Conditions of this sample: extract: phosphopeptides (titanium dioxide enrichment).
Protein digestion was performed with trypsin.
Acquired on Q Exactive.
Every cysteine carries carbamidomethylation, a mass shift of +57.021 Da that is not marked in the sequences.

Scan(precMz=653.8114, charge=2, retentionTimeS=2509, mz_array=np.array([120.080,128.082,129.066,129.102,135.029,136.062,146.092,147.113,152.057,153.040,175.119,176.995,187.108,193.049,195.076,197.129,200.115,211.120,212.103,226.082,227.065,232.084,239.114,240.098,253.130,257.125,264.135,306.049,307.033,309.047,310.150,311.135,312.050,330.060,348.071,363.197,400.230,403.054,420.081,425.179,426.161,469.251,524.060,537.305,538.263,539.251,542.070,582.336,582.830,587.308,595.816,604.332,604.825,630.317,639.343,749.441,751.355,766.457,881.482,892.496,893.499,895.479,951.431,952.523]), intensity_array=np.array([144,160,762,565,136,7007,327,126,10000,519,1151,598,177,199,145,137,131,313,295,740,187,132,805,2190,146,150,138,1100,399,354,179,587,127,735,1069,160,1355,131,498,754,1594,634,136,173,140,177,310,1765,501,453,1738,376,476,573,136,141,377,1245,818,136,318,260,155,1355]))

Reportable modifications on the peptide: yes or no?
Reportable modification: yes; phosphorylation on S8.

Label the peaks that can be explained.
175.119: y1, 400.230: y3, 751.355: y6, 257.125: b2, 469.251: y4-H3PO4, 582.336: y5-H3PO4, 766.457: y7-H3PO4, 881.482: y8-H3PO4, 952.523: y9-H3PO4, 239.114: b2-H2O, 240.098: b2-NH3, 310.150: b3-H2O, 311.135: b3-NH3, 425.179: b4-H2O, 426.161: b4-NH3, 538.263: b5-H2O, 539.251: b5-NH3, 604.825: precursor-H3PO4++

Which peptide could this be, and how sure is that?
QQADLALS(+79.97)PQR
Match confidence: secure

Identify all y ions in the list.
y1, y3 and y6.